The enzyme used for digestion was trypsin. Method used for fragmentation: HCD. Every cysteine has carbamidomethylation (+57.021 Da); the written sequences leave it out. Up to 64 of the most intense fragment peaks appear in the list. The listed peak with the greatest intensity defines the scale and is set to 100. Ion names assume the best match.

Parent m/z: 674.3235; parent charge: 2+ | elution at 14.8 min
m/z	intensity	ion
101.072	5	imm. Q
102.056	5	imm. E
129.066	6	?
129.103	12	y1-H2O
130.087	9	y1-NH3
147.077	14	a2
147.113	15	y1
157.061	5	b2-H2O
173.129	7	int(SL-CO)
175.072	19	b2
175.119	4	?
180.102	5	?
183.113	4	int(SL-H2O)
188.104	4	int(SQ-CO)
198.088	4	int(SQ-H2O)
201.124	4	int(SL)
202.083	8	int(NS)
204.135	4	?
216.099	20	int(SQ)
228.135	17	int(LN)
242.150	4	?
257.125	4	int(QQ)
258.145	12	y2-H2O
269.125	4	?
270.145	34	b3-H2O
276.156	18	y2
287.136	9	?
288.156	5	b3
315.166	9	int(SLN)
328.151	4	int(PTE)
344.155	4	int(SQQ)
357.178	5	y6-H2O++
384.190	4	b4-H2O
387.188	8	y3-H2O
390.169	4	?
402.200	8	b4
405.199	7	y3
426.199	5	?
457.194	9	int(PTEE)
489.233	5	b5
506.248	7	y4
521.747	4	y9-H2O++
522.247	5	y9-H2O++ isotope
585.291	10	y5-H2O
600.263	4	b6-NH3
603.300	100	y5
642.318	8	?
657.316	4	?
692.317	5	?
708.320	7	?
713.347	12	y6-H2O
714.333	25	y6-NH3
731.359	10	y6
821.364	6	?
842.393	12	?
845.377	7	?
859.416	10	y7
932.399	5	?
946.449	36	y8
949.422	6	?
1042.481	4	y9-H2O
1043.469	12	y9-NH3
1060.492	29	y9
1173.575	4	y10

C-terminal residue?
K (lysine).

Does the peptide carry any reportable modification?
Modifications to report: none.

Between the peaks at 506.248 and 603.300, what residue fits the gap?
The peaks are 97.052 apart, matching proline (P) with residue mass 97.053.

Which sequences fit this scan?
1) SSLNSQQPTEEK: almost certain